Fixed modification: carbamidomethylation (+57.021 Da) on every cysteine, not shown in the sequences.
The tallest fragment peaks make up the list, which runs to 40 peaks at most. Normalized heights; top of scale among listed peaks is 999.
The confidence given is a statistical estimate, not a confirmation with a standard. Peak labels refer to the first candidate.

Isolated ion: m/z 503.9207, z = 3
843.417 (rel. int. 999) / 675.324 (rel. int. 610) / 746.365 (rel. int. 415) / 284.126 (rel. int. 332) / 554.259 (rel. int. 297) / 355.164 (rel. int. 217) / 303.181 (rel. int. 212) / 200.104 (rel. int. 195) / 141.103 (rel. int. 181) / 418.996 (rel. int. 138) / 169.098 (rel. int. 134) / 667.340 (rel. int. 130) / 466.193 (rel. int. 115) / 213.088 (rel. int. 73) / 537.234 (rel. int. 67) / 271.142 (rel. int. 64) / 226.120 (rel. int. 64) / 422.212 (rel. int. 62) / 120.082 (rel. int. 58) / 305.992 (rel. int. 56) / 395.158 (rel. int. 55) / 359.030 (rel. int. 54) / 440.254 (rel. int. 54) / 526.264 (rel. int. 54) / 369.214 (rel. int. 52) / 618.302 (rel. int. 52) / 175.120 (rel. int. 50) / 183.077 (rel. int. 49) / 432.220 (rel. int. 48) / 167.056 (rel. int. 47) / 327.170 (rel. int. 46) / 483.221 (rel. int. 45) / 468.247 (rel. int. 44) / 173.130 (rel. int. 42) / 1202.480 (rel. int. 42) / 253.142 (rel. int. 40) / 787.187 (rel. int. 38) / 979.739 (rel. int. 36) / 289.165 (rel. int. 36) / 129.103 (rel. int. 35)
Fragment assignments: y7 = 843.417; y5 = 675.324; y6 = 746.365; internal-APD = 284.126; b6 = 554.259; internal-APDA = 355.164; y2 = 303.181; b2 = 200.104; internal-AP-CO = 141.103; internal-AP = 169.098; b7 = 667.340; b5-NH3 = 466.193; internal-PD = 213.088; b6-NH3 = 537.234; b3 = 271.142; internal-PAG = 226.120; y7++ = 422.212; a6 = 526.264; y4 = 618.302; y1 = 175.120; b2-NH3 = 183.077; y3 = 432.220; b5 = 483.221
Best hit: AQAPDALPAGWEQR
Chance of being right: 0.99
Could also be: none found
Error: +2.0 ppm
Share of listed intensity explained: 84%
Bond coverage: 11 of 13
Neutral mass: 1508.740 Da

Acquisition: Sample from Homo sapiens. Fragmentation = HCD.